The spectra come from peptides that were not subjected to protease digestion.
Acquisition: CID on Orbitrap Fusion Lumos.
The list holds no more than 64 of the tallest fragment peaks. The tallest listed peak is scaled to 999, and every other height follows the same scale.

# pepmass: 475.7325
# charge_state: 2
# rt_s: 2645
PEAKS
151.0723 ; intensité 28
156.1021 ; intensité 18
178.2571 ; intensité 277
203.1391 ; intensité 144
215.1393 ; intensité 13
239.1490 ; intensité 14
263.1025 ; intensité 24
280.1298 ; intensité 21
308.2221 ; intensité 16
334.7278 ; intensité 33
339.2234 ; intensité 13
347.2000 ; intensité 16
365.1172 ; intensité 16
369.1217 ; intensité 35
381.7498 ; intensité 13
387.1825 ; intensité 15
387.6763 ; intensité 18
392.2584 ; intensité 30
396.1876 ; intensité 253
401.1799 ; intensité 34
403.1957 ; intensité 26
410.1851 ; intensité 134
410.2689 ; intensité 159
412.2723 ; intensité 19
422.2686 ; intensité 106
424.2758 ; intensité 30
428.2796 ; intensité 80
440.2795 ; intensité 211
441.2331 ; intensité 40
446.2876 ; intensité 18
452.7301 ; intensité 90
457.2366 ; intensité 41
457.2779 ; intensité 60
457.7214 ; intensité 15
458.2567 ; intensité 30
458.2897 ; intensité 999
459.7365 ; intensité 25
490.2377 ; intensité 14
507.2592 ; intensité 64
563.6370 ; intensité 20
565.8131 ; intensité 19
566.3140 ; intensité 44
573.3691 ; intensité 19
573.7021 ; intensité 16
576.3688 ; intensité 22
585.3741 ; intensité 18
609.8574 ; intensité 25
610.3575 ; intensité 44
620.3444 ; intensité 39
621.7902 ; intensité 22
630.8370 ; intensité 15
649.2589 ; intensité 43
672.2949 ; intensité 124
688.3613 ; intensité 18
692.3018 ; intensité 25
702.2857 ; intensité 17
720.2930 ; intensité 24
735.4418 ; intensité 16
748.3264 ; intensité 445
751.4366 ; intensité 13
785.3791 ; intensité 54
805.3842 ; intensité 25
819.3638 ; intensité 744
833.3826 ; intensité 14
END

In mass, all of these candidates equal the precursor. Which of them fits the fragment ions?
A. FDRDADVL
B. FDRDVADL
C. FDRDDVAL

C - FDRDDVAL. The b and y ions that match come to 5 for A, 4 for B and 7 for C.

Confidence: very likely
Peak labels: y_2 = 203.1391 | b_2 = 263.1025 | b_7-H2O++ = 401.1799 | b_7++ = 410.1851 | b_5 = 649.2589 | y_6 = 688.3613 | b_6 = 748.3264 | y_7-H2O = 785.3791 | b_7 = 819.3638
Likely interfering peptide: REYQDLLNVKM(ox), 3+, precursor 475.58. Ions: y_4 = 507.2592 | y_5 = 620.3444 | b_5 = 692.3018 | b_6 = 805.3842